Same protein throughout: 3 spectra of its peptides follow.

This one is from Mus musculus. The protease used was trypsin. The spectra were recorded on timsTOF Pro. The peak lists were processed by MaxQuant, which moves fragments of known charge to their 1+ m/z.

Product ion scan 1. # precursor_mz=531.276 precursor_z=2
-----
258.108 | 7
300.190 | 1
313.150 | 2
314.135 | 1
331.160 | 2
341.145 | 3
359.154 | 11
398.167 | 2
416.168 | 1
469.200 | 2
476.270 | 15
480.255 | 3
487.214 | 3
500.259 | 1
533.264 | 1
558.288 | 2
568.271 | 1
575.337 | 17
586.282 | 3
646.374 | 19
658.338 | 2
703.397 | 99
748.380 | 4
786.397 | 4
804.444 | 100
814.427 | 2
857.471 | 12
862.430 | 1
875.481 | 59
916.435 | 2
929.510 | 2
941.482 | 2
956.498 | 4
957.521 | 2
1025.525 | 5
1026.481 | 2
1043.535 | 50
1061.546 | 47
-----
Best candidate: DAATGAVK[Lactyl]EK
Confidence: 90%
Fragment matches: 258.108 b3; 300.190 internal-VK[Lactyl]; 331.160 a4; 341.145 b4-H2O; 359.154 b4; 398.167 b5-H2O; 469.200 b6-H2O; 476.270 y3; 487.214 b6; 558.288 a7; 568.271 b7-H2O; 575.337 y4; 586.282 b7; 646.374 y5; 703.397 y6; 786.397 b8; 804.444 y7; 857.471 y8-H2O; 875.481 y8; 1061.546 precursor

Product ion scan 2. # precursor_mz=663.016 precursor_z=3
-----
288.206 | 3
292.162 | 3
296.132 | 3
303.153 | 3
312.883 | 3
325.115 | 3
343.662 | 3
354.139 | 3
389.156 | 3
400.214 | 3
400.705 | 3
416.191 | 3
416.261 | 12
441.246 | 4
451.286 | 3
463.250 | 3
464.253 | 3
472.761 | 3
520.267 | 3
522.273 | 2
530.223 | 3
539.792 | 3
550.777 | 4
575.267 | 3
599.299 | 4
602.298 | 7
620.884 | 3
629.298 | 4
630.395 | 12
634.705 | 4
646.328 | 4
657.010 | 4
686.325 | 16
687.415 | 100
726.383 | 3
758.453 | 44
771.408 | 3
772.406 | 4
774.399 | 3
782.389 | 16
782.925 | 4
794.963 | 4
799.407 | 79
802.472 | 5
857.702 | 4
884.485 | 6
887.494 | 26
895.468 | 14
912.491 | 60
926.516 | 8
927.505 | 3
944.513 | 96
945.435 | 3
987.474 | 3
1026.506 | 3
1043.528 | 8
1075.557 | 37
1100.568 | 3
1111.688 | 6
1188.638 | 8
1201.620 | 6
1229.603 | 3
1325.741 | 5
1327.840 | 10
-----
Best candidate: NPFGNVGLLMGEAGK[hydroxyisobutyryl]QLR
Confidence: 90%
Fragment matches: 288.206 y2; 416.191 b4; 416.261 y3; 464.253 y8-NH3++; 472.761 y8++; 629.298 b6; 630.395 y4; 657.010 precursor-H2O+++; 686.325 b7; 687.415 y5; 758.453 y6; 782.389 b8-NH3; 799.407 b8; 887.494 y7; 895.468 b9-NH3; 912.491 b9; 926.516 y8-H2O; 944.513 y8; 1026.506 b10-NH3; 1043.528 b10; 1075.557 y9; 1100.568 b11; 1188.638 y10; 1229.603 b12

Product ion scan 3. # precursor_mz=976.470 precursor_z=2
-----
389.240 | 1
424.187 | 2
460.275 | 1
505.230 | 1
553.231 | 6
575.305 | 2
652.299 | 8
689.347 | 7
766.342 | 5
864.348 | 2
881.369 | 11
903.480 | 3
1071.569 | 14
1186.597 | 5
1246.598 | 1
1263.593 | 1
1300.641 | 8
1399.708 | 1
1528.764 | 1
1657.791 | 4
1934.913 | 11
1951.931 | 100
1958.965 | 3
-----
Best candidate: FFEEVNDPAK[hydroxyisobutyryl]NDALEK
Confidence: 90%
Fragment matches: 389.240 y3; 424.187 b3; 460.275 y4; 505.230 internal-FEEV; 553.231 b4; 575.305 y5; 652.299 b5; 689.347 y6; 766.342 b6; 864.348 b7-NH3; 881.369 b7; 903.480 y7; 1071.569 y9; 1186.597 y10; 1263.593 b10; 1300.641 y11; 1399.708 y12; 1528.764 y13; 1657.791 y14; 1951.931 precursor

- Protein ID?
  Very long-chain specific acyl-CoA dehydrogenase, mitochondrial (Acadvl, P50544).

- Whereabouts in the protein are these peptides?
  FFEEVNDPAKNDALEK (113-128), DAATGAVKEK (270-279), NPFGNVGLLMGEAGKQLR (494-511).

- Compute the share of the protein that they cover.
  Residue count: 44 covered of 656 total (7%).